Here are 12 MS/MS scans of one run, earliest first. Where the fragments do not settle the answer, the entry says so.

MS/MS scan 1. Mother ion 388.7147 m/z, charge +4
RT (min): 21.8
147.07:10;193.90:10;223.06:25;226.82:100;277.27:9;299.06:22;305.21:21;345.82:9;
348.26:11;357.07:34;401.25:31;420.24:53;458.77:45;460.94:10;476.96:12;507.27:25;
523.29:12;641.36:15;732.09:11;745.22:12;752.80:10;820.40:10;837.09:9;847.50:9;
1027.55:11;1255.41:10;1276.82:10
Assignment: (tmtpro)-DSEDGK(tmtpro)HR
How sure: highly likely, 90%
Elemental formula: C52[13C]14H108N16[15N]4O22 | Theoretical neutral mass: 1550.8298 Da | Precursor error: -0.1 ppm | Backbone bonds with an ion: 4 of 7 | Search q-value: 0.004
Peak labels:
  401.25 y4++
  458.77 y5++
  523.29 y6++
  420.24 b1+
  507.27 b2+
  305.21 intact tag

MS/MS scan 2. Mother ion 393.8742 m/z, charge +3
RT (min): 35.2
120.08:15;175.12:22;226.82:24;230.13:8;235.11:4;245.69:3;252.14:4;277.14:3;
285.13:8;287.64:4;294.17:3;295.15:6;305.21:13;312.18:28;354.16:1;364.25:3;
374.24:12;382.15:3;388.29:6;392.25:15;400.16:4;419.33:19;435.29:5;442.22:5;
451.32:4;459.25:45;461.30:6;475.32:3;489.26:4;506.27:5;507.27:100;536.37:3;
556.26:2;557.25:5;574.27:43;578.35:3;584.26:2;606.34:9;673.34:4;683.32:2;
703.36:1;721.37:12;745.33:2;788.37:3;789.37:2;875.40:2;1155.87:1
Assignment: (tmtpro)-SDVDFHR
How sure: almost certain, 99%
Elemental formula: C45[13C]7H79N13[15N]2O16 | Theoretical neutral mass: 1178.6005 Da | Precursor error: +0.2 ppm | Backbone bonds with an ion: 6 of 6 | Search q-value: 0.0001
Peak labels:
  175.12 y1+
  312.18 y2+
  459.25 y3+
  230.13 y3++
  574.27 y4+
  287.64 y4++
  673.34 y5+
  788.37 y6+
  392.25 b1+
  507.27 b2+
  606.34 b3+
  721.37 b4+
  294.17 y2-H2O+
  295.15 y2-NH3+
  442.22 y3-NH3+
  556.26 y4-H2O+
  557.25 y4-NH3+
  489.26 b2-H2O+
  703.36 b4-H2O+
  364.25 a1+
  578.35 a3+
  285.13 int(FH)
  400.16 int(DFH)
  120.08 F immonium
  305.21 intact tag

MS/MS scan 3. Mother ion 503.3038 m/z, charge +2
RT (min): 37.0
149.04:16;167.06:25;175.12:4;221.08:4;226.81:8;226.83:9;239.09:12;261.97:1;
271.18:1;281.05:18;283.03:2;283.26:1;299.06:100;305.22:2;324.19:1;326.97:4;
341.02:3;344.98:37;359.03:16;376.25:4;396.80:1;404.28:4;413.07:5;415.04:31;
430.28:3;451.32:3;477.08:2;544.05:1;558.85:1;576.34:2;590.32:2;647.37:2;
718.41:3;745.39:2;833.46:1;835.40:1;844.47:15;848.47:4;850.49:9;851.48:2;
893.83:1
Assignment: (tmtpro)-AAEAAIR
How sure: more likely than not, 70%
Peak labels:
  175.12 y1+
  430.28 y4+
  376.25 b1+
  576.34 b3+
  647.37 b4+
  718.41 b5+
  271.18 y2-NH3+
  305.22 intact tag

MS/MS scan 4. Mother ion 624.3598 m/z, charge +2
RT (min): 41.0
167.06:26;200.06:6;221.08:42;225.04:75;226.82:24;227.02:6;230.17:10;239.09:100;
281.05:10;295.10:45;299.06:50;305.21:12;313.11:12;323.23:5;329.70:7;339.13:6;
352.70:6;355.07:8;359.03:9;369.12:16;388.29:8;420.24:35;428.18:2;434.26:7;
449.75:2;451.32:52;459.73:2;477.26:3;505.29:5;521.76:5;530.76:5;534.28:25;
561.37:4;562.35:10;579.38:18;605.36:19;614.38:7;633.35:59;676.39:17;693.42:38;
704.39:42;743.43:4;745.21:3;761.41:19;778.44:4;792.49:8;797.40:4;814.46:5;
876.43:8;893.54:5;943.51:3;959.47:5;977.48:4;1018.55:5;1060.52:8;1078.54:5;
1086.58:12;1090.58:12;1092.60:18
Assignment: (tmtpro)-EAQAVRNR
How sure: less likely, 35%
Peak labels:
  743.43 y6+
  814.46 y7+
  434.26 b1+
  505.29 b2+
  633.35 b3+
  704.39 b4+
  605.36 a3+
  676.39 a4+
  305.21 intact tag

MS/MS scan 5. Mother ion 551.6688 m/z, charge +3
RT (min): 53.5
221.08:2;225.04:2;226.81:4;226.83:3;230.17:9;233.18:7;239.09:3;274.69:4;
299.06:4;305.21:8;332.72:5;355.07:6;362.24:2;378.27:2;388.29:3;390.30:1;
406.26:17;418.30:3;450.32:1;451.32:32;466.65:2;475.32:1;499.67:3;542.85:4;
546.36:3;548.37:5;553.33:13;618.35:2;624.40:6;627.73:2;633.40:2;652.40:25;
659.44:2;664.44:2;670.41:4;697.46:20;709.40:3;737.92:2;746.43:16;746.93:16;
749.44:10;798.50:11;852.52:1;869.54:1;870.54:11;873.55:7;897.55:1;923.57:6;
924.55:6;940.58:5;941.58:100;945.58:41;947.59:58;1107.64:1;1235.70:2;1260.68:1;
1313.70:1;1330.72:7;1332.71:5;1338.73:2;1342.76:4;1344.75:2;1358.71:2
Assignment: (tmtpro)-IQTEAAAGRK(tmtpro)
How sure: less likely, 25%
Other contenders: (tmtpro)-LGALSAGDK(tmtpro)GR, less likely, 10%
Peak labels for the leading candidate:
  451.32 y1+
  664.44 y3+
  332.72 y3++
  1107.64 y8+
  1235.70 y9+
  618.35 y9++
  418.30 b1+
  546.36 b2+
  390.30 a1+
  305.21 intact tag

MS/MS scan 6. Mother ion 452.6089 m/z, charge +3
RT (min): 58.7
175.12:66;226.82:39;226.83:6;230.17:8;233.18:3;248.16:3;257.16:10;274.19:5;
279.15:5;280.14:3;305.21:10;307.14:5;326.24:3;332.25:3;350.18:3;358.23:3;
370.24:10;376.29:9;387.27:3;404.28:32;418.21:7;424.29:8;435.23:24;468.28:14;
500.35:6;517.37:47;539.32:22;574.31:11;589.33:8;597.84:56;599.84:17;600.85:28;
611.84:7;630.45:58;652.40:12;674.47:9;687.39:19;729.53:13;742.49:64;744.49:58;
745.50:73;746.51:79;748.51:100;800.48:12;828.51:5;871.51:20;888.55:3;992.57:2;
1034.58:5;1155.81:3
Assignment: (tmtpro)-YALLRPYR
How sure: more likely than not, 80%
Peak labels:
  175.12 y1+
  435.23 y3+
  888.55 y7+
  468.28 b1+
  539.32 b2+
  652.40 b3+
  418.21 y3-NH3+
  574.31 y4-NH3+
  687.39 y5-NH3+
  800.48 y6-NH3+
  871.51 y7-NH3+
  305.21 intact tag

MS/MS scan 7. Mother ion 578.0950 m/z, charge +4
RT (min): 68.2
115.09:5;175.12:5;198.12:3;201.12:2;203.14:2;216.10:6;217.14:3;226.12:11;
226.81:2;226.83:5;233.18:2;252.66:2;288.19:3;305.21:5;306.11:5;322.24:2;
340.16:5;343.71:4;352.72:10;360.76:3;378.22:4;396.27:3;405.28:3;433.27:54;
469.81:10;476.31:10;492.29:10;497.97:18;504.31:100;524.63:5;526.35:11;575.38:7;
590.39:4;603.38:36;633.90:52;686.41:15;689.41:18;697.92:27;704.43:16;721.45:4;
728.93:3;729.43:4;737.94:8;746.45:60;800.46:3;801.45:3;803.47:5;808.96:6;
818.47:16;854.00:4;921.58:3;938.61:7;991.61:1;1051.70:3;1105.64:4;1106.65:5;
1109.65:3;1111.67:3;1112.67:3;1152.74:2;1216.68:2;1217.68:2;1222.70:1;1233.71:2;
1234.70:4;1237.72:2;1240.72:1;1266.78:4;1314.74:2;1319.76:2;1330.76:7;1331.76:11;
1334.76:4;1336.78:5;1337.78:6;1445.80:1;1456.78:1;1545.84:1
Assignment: (tmtpro)-QAVTNPQNTLFAIK(tmtpro)R
How sure: almost certain, 99%
Elemental formula: C91[13C]14H175N25[15N]4O28 | Theoretical neutral mass: 2308.3512 Da | Precursor error: -0.2 ppm | Backbone bonds with an ion: 14 of 14 | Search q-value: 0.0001
Peak labels:
  175.12 y1+
  203.14 y2+++
  360.76 y3++
  396.27 y4++
  938.61 y5+
  469.81 y5++
  1051.70 y6+
  526.35 y6++
  1152.74 y7+
  1266.78 y8+
  633.90 y8++
  697.92 y9++
  746.45 y10++
  497.97 y10+++
  803.47 y11++
  854.00 y12++
  433.27 b1+
  504.31 b2+
  603.38 b3+
  704.43 b4+
  818.47 b5+
  590.39 y2-NH3+
  921.58 y5-NH3+
  689.41 y9-NH3++
  737.94 y10-NH3++
  686.41 b4-H2O+
  800.46 b5-H2O+
  801.45 b5-NH3+
  405.28 a1+
  476.31 a2+
  575.38 a3+
  198.12 int(PQ-CO)
  201.12 int(VT)
  216.10 int(TN)
  226.12 int(PQ)
  340.16 int(NPQ)
  305.21 intact tag

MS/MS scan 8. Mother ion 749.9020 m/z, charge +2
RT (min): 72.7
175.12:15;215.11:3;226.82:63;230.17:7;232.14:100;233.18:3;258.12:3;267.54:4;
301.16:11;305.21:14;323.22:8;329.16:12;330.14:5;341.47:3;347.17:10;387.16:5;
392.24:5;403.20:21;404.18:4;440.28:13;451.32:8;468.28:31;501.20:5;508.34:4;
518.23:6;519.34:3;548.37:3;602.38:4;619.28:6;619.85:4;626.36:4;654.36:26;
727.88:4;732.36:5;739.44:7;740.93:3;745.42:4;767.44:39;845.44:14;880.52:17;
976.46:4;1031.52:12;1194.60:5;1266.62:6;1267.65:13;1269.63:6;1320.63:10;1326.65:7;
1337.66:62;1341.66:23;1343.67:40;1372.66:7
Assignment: (tmtpro)-YWIDSGGQIR
How sure: about even, 55%
Peak labels:
  175.12 y1+
  732.36 y7+
  845.44 y8+
  1031.52 y9+
  468.28 b1+
  654.36 b2+
  767.44 b3+
  440.28 a1+
  626.36 a2+
  739.44 a3+
  330.14 int(SGGQ)
  305.21 intact tag

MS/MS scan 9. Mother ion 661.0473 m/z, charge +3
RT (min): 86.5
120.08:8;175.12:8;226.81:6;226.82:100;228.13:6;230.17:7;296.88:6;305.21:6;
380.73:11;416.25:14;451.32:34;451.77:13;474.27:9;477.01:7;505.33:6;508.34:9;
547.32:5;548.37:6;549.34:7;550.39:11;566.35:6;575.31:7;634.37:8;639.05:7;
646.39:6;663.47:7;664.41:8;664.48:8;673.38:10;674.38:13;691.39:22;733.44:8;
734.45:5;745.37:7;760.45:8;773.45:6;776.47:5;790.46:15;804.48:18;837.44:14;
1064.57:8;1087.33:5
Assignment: (tmtpro)-ELGSIINLYVTPTTR
How sure: almost certain, 99%
Elemental formula: C83[13C]7H150N20[15N]2O27 | Theoretical neutral mass: 1980.1216 Da | Precursor error: -0.8 ppm | Backbone bonds with an ion: 8 of 14 | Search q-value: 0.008
Peak labels:
  175.12 y1+
  474.27 y4+
  575.31 y5+
  674.38 y6+
  837.44 y7+
  1064.57 y9+
  691.39 b4+
  804.48 b5+
  673.38 b4-H2O+
  305.21 intact tag
Probable second peptide in the scan: (tmtpro)-TVEVGPLANMLVK(tmtpro)/3 at m/z 660.40, with y1+ 451.32, b2+ 505.33, y2+ 550.39, b3+ 634.37, y3+ 663.47, b4+ 733.44, b5+ 790.46

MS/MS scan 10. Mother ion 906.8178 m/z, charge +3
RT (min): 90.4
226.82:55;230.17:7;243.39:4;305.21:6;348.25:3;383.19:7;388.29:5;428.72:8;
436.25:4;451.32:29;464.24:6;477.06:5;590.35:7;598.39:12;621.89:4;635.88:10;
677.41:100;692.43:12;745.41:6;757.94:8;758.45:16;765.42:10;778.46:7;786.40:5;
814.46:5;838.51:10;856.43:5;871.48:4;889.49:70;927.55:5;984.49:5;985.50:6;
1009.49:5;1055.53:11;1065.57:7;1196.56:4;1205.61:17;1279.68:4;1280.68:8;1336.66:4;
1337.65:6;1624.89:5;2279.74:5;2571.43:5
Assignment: (tmtpro)-MMFAAAGAPAPVADSVLTDFK(tmtpro)
How sure: highly likely, 90%
Elemental formula: C111[13C]14H198N24[15N]4O34S2 | Theoretical neutral mass: 2717.4418 Da | Precursor error: -3.8 ppm | Backbone bonds with an ion: 7 of 20 | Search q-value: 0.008
Peak labels:
  451.32 y1+
  598.39 y2+
  814.46 y4+
  436.25 b1+
  856.43 b5+
  984.49 b7+
  1055.53 b8+
  1205.61 b10-H2O+
  305.21 intact tag
  985.50 b7+ M+1

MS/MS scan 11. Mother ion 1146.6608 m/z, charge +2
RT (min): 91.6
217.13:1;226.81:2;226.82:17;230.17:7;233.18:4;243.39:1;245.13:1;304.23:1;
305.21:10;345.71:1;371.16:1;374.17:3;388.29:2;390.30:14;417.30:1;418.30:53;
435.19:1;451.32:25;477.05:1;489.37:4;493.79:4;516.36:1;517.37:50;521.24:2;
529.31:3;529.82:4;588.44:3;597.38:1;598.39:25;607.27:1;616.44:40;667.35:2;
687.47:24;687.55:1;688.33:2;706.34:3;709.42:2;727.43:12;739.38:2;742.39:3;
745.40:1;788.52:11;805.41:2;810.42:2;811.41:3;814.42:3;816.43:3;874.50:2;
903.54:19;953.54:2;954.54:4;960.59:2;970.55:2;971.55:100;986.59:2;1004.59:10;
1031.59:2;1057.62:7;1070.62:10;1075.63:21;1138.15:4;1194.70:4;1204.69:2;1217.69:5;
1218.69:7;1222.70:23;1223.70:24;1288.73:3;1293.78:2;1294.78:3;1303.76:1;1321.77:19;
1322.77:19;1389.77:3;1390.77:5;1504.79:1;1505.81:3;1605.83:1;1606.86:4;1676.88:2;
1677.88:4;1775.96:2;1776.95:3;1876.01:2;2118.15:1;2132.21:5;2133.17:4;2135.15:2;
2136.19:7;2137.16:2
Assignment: (tmtpro)-LVVATDTAFVPFEFK(tmtpro)
How sure: almost certain, 99%
Elemental formula: C98[13C]14H172N18[15N]4O28 | Theoretical neutral mass: 2291.3063 Da | Precursor error: +0.3 ppm | Backbone bonds with an ion: 14 of 14 | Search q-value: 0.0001
Peak labels:
  451.32 y1+
  598.39 y2+
  727.43 y3+
  874.50 y4+
  971.55 y5+
  1070.62 y6+
  1217.69 y7+
  1288.73 y8+
  1389.77 y9+
  1504.79 y10+
  1676.88 y12+
  1775.96 y13+
  418.30 b1+
  517.37 b2+
  616.44 b3+
  687.47 b4+
  788.52 b5+
  903.54 b6+
  1004.59 b7+
  1075.63 b8+
  1222.70 b9+
  1321.77 b10+
  709.42 y3-H2O+
  953.54 y5-H2O+
  986.59 b7-H2O+
  1057.62 b8-H2O+
  1204.69 b9-H2O+
  1303.76 b10-H2O+
  390.30 a1+
  489.37 a2+
  588.44 a3+
  1194.70 a9+
  1293.78 a10+
  1138.15 prec-NH3++
  217.13 int(PF-CO)
  245.13 int(PF)
  374.17 int(PFE)
  435.19 int(DTAF)
  521.24 int(PFEF)
  305.21 intact tag
  1223.70 b9+ M+1
  1322.77 b10+ M+1
  1390.77 y9+ M+1
  1677.88 y12+ M+1
  1776.95 y13+ M+1

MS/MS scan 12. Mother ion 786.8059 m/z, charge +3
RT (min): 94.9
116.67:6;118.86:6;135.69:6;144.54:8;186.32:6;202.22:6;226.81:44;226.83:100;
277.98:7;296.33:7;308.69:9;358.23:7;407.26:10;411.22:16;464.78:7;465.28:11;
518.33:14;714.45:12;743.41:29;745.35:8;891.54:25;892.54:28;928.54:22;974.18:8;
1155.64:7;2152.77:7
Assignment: (tmtpro)-NVPVVDILAELPAPQPLLR
How sure: about even, 60%
Peak labels:
  891.54 y8+
  518.33 b2+
  714.45 b4+
  928.54 b6+
  892.54 y8+ M+1

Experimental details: The proteins had been digested by trypsin. The mass spectrometer was Orbitrap Fusion Lumos.